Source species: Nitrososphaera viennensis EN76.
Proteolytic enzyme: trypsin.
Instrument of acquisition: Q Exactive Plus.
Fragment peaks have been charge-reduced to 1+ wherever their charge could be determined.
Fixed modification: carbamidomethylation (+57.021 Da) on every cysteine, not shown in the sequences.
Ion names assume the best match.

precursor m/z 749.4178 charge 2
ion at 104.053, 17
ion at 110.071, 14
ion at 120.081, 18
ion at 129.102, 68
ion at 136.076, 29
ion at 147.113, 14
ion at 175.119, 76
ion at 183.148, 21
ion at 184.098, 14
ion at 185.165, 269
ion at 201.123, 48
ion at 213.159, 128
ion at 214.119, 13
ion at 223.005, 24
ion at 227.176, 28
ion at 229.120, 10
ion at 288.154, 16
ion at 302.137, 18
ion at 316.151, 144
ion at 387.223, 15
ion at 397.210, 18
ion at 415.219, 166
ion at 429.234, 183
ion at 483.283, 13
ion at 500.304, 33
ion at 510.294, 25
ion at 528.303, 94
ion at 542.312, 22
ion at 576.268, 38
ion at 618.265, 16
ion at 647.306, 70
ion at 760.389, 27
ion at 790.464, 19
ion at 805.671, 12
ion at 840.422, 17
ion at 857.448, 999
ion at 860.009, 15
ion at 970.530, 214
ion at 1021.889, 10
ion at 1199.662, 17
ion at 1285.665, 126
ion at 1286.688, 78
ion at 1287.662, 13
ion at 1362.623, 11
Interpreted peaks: 175.12 y1, 576.27 y5, 647.31 y6, 760.39 y7, 857.45 y8, 970.53 y9, 542.31 y10(2+), 1285.67 y12, 213.16 b2, 415.22 b4, 528.30 b5, 840.42 y8-NH3, 397.21 b4-H2O, 510.29 b5-H2O, 185.17 a2, 387.22 a4, 500.30 a5, 201.12 int. DI-CO, 227.18 int. IL, 229.12 int. DI, 302.14 int. VSD, 316.15 int. SDI, 429.23 int. SDIL
Proposed peptide: LVSDILPLAGQTDR - almost certain
Theoretical neutral mass: 1496.8199 Da
Precursor error: +0.8 ppm
Cleavages seen: 8 of 13
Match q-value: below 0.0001
Source protein: Methyltransferase type 11 (NVIE_003180, A0A060HFZ6)
Location: 152-165
Taxon: Nitrososphaera viennensis